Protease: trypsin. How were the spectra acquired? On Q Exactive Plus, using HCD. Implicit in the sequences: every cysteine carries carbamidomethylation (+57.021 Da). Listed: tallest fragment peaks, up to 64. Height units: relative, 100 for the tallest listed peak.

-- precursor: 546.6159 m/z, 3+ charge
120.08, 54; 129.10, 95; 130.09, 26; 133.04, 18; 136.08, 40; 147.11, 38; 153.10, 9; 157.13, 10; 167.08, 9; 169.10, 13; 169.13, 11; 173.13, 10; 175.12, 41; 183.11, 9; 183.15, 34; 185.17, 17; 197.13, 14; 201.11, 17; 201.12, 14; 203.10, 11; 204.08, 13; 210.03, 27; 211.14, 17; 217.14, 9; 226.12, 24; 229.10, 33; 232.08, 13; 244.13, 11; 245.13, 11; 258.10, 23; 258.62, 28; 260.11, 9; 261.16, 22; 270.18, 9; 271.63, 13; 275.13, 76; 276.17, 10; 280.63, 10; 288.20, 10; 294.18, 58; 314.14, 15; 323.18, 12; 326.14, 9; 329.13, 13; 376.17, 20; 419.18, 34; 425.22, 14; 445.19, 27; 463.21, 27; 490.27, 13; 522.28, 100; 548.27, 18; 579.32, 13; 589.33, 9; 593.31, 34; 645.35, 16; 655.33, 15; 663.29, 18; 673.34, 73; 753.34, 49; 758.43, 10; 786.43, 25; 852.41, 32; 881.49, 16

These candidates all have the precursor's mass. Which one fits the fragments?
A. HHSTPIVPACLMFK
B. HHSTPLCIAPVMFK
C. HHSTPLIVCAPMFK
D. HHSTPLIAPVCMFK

HHSTPLIVCAPMFK, choice C. For the b and y ions, the match counts are 7 for A, 7 for B, 12 for C and 9 for D.

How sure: 0.99
Explained peaks: 120.08 = imm F | 129.10 = y1-H2O+ | 130.09 = y1-NH3+ | 133.04 = imm C(cam) | 147.11 = y1+ | 169.10 = AP internal | 183.15 = PL-CO internal | 201.11 = PM-CO internal | 204.08 = CA-CO internal | 211.14 = PL internal | 229.10 = PM internal | 232.08 = CA internal | 260.11 = VC internal | 271.63 = b5-H2O++ | 275.13 = b2+ | 276.17 = y2-H2O+ | 280.63 = b5++ | 294.18 = y2+ | 329.13 = CAP internal | 376.17 = PMF internal | 425.22 = y3+ | 445.19 = b4-H2O+ | 463.21 = b4+ | 522.28 = y4+ | 593.31 = y5+ | 655.33 = b6-H2O+ | 673.34 = b6+ | 753.34 = y6+ | 758.43 = a7+ | 786.43 = b7+ | 852.41 = y7+